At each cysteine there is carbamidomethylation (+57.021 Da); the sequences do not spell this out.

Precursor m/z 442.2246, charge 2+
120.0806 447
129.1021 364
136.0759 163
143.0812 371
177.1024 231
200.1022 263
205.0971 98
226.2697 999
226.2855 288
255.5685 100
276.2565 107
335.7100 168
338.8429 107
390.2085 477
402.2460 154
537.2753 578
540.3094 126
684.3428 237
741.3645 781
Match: AAGFFGTGR
How sure: 0.99
Molecular formula: C40H58N12O11 | Monoisotopic mass: 882.4348 Da | Residues the ladder does not order: G6-R9
Fragment assignments: imm. F = 120.0806; b(2) = 143.0812; GF-CO internal = 177.1024; b(3) = 200.1022; GF internal = 205.0971; y(4) = 390.2085; y(5) = 537.2753; y(6) = 684.3428; y(7) = 741.3645

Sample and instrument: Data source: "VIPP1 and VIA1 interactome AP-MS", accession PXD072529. Species listed for the study: Synechocystis sp. PCC 6803 and Chlamydomonas reinhardtii. Sample details: extract: co-immunoprecipitation eluate, in-gel trypsin digest. The protease here was trypsin. MS2 fragmentation method: HCD.